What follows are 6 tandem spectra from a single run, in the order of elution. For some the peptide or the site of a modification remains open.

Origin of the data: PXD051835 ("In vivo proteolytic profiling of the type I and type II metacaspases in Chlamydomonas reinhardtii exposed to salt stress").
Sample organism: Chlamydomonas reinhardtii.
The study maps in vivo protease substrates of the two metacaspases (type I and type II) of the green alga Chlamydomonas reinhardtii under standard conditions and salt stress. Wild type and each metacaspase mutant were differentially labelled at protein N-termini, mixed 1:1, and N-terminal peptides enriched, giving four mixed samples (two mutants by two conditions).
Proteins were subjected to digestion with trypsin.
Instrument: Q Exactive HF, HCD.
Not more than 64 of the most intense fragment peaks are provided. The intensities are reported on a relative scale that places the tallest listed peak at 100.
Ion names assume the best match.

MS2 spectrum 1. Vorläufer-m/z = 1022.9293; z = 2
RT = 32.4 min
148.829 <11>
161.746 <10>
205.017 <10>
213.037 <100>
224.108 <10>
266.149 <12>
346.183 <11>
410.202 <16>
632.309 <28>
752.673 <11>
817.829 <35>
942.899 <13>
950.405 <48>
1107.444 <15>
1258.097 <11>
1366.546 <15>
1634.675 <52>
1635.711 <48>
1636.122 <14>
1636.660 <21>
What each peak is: 266.15 internal PPA; 346.18 y4; 410.20 b5; 632.31 y8; 817.83 y19 2+; 950.41 y22 2+; 1366.55 y16; 1634.68 y19
Top hit: SGPPAPGNGDSGSTDDGTGAGGGR at M+1, probability 0.90
Calculated monoisotopic mass: 2042.8526 Da; Bonds covered: 5 of 23; Protein: Uncharacterized protein (CHLRE_03g212753v5, A0A2K3E002); Residues whose order the peaks leave open: S1-G2, P3-A5, P6-N8, G9-D16, G17-A20, G21-R24

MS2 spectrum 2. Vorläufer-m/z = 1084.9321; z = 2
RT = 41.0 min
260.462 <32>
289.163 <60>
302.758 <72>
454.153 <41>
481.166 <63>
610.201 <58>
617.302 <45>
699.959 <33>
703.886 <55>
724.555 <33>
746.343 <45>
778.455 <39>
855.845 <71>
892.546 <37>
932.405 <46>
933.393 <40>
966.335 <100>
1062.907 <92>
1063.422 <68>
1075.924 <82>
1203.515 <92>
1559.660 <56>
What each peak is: 289.16 y3; 481.17 b5; 610.20 b6; 617.30 y7; 746.34 y8; 932.41 y10; 966.34 b10; 1075.92 precursor-H2O 2+; 1203.52 y13; 1559.66 y17
Top hit: TANGDEPSGDAAEGEEGAAEGGR and a sodium ion in place of a proton (+21.982 Da), position not fixed by the fragments, probability 0.40 or another sequence or form, probability 0.60

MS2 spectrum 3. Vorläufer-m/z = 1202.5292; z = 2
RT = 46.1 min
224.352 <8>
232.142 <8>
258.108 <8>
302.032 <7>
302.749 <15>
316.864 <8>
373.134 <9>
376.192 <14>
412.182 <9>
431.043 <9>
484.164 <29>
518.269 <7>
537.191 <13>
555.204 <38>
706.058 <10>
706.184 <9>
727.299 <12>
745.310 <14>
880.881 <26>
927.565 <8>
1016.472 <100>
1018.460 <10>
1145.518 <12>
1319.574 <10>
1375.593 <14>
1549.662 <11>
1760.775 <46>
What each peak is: 232.14 y2; 258.11 internal GEA; 373.13 internal ADGE; 376.19 y4; 484.16 b5-NH3; 518.27 y6; 555.20 b6-NH3; 880.88 y21 2+; 1016.47 y12; 1375.59 y17; 1549.66 y19; 1760.78 y21
Top hit: QADGEAAPNSSGSSGAPGGEGTAAGSGR at M+1, probability 0.70 or Q[Deamidated]ADGEAAPNSSGSSGAPGGEGTAAGSGR, probability 0.20
The 1 Da shift has two readings: isotope or deamidation.
Protein: Aminotransferase class V domain-containing protein (CHLRE_12g499600v5, A0A2K3D3B8)

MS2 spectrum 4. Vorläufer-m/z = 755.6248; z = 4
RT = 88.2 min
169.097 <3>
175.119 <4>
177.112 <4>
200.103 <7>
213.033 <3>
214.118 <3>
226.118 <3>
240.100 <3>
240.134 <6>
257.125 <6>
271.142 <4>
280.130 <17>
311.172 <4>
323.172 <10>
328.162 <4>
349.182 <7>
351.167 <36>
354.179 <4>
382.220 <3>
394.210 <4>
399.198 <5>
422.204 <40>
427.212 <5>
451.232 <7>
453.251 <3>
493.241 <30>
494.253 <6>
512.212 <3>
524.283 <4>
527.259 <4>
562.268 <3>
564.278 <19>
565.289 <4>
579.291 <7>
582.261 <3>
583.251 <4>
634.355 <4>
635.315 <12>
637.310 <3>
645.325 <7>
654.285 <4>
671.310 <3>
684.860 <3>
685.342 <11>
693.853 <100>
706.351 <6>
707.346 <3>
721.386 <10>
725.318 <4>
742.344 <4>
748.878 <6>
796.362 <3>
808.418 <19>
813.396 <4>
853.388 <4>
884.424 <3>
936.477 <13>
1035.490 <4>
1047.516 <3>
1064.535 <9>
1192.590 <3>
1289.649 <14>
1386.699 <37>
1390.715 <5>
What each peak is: 175.12 y1; 200.10 b2; 214.12 internal AAA; 271.14 b3; 323.17 internal PPQ; 354.18 internal QPQ; 645.33 y11 2+; 685.34 y12-NH3 2+; 693.85 y12 2+; 813.40 y7-NH3; 1064.54 y9; 1192.59 y10; 1289.65 y11; 1386.70 y12
Top hit: QAAADVLASMGAASPPPPPPQHPQSQPQSR at M+1, probability 0.60 or another sequence or form, probability 0.40

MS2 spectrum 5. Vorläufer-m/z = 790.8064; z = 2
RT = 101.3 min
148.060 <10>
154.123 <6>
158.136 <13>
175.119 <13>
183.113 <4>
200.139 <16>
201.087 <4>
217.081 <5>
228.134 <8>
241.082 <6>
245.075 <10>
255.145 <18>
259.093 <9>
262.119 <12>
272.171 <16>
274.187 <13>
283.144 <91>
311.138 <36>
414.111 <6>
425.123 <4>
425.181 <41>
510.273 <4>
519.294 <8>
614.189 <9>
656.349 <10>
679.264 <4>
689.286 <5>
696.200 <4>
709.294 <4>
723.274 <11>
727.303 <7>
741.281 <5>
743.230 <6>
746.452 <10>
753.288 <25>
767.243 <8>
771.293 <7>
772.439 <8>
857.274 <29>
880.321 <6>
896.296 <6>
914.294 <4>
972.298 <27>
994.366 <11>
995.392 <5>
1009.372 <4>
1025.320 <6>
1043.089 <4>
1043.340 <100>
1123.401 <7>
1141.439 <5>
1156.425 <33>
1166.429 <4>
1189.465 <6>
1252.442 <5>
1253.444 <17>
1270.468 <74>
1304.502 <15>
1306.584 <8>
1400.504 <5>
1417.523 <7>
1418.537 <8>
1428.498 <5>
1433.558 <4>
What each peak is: 148.06 y1; 200.14 internal NI-CO; 201.09 internal EA; 228.13 internal NI; 259.09 y2-H2O; 262.12 internal FN; 283.14 a2; 311.14 b2; 414.11 y3; 425.18 b3; 614.19 y5; 743.23 y6; 857.27 y7; 972.30 y8; 1025.32 y9-H2O; 1043.34 y9; 1156.43 y10; 1253.44 y11-NH3; 1270.47 y11; 1304.50 b11; 1400.50 y12-NH3; 1417.52 y12; 1418.54 y12 M+1
Top hit: YFNIADNEAEDEE + a sodium ion in place of a proton (+21.982 Da) (site open), probability 0.90
Protein: Large ribosomal subunit protein eL22 (CHLRE_07g357850v5, A8JI94)

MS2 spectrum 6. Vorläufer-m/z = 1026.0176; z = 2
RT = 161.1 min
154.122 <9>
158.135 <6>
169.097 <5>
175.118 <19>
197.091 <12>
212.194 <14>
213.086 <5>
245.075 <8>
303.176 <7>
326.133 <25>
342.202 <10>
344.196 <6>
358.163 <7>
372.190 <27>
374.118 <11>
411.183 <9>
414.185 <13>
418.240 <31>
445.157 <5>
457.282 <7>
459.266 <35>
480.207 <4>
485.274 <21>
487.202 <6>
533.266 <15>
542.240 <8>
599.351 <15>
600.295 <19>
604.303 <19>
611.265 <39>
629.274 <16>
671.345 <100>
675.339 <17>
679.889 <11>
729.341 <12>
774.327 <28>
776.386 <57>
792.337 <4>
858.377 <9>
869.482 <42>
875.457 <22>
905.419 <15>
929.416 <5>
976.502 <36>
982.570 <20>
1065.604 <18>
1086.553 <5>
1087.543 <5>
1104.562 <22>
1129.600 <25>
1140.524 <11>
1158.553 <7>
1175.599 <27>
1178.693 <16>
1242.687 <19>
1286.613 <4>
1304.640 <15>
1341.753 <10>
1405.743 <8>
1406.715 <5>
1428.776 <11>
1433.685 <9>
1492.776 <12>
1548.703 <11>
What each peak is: 175.12 y1; 342.20 internal LLD; 344.20 y3-NH3; 358.16 internal LDE; 372.19 b3-NH3; 374.12 internal DEE; 418.24 y4; 445.16 internal DEEA; 485.27 b4-NH3; 487.20 internal LDEE; 533.27 y5; 600.30 b5-NH3; 604.30 y6; 675.34 y7; 729.34 b6-NH3; 776.39 y8; 875.46 y9; 929.42 b8-NH3; 976.50 y10; 1086.55 y11-H2O; 1087.54 y11-NH3; 1104.56 y11; 1175.60 y12; 1304.64 y13; 1433.69 y14; 1548.70 y15
Top hit: QFLLDEEAQTVTAADGSVR at M+1, probability 0.80 or Q[Deamidated]FLLDEEAQTVTAADGSVR, probability 0.15
The 1 Da shift has two readings: isotope or deamidation.
Protein: Uncharacterized protein (CHLRE_14g613850v5, A0A2K3CXH7)